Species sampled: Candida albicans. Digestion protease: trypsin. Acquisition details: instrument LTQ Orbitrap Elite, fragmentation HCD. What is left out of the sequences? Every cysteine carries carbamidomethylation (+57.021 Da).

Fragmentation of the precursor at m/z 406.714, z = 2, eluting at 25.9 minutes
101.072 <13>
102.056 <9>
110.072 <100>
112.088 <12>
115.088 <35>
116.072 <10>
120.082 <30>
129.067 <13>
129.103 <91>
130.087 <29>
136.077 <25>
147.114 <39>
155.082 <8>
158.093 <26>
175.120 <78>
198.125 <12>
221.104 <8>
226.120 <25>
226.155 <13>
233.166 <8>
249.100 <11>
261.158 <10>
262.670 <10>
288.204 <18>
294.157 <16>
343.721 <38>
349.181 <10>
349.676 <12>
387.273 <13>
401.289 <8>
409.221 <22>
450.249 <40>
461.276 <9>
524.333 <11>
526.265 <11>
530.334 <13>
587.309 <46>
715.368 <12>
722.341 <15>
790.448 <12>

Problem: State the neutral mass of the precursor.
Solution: Neutral mass = 2 × (m/z − 1.00728) = 811.413 Da.

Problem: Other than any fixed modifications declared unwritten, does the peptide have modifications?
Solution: None to report.

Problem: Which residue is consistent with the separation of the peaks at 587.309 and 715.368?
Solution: It works out to 128.059, which fits glutamine (Q) (residue mass 128.059).

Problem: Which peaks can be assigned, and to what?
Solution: 175.120 -> y1 +R, 450.249 -> y4 +GFA, 587.309 -> y5 +H, 294.157 -> y5^2+, 715.368 -> y6 +Q, 226.120 -> b2 +PQ, 158.093 -> y1-NH3, 349.676 -> y6-NH3^2+, 198.125 -> a2, 101.072 -> immonium Q, 110.072 -> immonium H, 112.088 -> immonium R-NH3, 120.082 -> immonium F

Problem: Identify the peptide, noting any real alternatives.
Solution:
- PQHGFAR, highly likely, 95%

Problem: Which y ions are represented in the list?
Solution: y1, y4, y5 and y6.

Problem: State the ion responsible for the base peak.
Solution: The ion observed at m/z 110.072 is immonium H. It represents the immonium ion of histidine.

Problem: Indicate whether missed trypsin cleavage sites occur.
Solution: No missed cleavages.